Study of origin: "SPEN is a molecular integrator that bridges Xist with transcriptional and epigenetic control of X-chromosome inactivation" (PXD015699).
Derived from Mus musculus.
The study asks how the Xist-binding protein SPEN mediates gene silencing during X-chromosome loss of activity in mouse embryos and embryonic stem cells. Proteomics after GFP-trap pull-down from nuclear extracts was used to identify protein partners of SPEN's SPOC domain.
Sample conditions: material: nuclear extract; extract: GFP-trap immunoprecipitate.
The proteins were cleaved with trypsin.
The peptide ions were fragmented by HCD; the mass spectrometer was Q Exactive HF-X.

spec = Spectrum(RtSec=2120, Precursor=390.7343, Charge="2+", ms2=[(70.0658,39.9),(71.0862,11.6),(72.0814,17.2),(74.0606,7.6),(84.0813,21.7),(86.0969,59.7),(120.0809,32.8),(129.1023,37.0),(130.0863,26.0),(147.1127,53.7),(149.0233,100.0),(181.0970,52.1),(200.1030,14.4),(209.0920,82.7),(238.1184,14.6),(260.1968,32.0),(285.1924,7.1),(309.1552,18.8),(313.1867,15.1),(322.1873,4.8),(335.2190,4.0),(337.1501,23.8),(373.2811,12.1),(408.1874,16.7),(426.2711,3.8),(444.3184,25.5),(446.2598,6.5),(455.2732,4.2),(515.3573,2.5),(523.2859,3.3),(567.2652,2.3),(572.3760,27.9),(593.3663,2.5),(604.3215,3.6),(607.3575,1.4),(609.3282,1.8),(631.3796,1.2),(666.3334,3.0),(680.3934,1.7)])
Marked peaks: 147.1127 y1 | 260.1968 y2 | 373.2811 y3 | 444.3184 y4 | 515.3573 y5 | 572.3760 y6 | 335.2190 y7(2+) | 209.0920 b2 | 337.1501 b4 | 408.1874 b5 | 129.1023 y1-H2O | 130.0863 y1-NH3 | 181.0970 a2 | 238.1184 a3 | 309.1552 a4 | 200.1030 internal GAA | 313.1867 internal GAAL | 70.0658 imm. P | 84.0813 imm. K-NH3 | 86.0969 imm. L/I
Candidate: (pyro)-EPGAALLK
Est. probability: 90%
Mods: cyclisation to pyroglutamate on the N-terminus
Precursor mass error: -0.1 ppm
Intensity explained: 73%
Bond coverage: 7 of 7
Species: Mus musculus
Precursor neutral mass: 779.454 Da